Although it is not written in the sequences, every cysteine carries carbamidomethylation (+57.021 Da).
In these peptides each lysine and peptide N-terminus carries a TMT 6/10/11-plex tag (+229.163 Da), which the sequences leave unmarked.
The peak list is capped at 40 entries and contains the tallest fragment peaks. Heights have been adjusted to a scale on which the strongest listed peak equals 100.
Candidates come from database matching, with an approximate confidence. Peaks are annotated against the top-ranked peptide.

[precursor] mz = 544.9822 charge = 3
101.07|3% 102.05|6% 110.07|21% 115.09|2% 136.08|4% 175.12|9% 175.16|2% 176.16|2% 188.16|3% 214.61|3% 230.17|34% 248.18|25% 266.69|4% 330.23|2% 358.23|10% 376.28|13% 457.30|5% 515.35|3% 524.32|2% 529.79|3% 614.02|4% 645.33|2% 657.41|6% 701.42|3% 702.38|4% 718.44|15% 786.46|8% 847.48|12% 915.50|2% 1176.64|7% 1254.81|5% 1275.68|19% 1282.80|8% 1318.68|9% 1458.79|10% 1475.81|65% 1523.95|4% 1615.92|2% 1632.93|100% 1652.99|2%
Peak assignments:
mz,ion
376.28,y1
266.69,y2^2+
718.44,y4
847.48,y5
1176.64,y8
358.23,b1
457.30,b2
657.41,b4
786.46,b5
915.50,b6
515.35,y2-17
701.42,y4-17
330.23,a1
1632.93,parent
101.07,imm. Q
102.05,imm. E
230.17,whole tag
Best match: QVSIEEGERK 99%
Elemental formula: C64[13C]8H123N17[15N]2O23; Precursor error: -0.0 ppm; Matched intensity: 52%; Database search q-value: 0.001; Precursor neutral mass: 1631.925 Da; Order not shown by the fragments: S3-I4, G7-E8

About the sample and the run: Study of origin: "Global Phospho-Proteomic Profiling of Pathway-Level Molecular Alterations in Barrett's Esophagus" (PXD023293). The sample derives from Homo sapiens. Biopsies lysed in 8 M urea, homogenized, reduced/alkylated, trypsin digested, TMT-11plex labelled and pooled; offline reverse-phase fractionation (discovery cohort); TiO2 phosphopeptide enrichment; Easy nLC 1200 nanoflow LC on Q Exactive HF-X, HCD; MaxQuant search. Experimental condition: material: esophageal biopsy; multiplexed: Barrett's esophagus, paired adjacent normal and non-Barrett's control biopsies. Digestion enzyme: trypsin. The instrument used was Q Exactive HF-X. Fragments with a clear isotope pattern were recalculated as singly charged ions.